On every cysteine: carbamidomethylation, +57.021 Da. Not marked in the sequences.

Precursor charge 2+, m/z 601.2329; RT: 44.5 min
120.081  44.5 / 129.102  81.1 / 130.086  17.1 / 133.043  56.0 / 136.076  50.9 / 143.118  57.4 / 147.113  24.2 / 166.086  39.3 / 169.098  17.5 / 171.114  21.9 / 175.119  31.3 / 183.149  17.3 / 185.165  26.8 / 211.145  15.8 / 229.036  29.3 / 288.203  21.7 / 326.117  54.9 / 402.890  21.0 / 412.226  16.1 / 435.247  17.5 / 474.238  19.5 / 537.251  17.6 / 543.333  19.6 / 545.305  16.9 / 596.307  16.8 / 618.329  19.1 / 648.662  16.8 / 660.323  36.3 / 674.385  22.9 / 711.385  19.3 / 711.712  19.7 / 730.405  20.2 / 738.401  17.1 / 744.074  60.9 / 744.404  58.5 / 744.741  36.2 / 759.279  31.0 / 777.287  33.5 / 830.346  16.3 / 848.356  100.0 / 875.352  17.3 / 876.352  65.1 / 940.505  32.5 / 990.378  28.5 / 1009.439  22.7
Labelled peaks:
| m/z | ion |
|---|---|
| 166.086 | y1 +F |
| 326.117 | y2 +C |
| 777.287 | b6 |
| 876.352 | b7 +V |
| 759.279 | b6-18 |
| 848.356 | a7 |
| 120.081 | imm F |
| 133.043 | imm C(cam) |
Top candidate: ERDCESVCF (60%)
Observed mass: 1200.451 Da

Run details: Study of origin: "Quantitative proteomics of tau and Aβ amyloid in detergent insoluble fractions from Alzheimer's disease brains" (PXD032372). The biological source of the sample is Homo sapiens. Experimental condition: material: frontal cortex; clinical group: Alzheimer's disease. Protease used: trypsin. The peptide ions were fragmented by HCD; the mass spectrometer was Orbitrap Eclipse.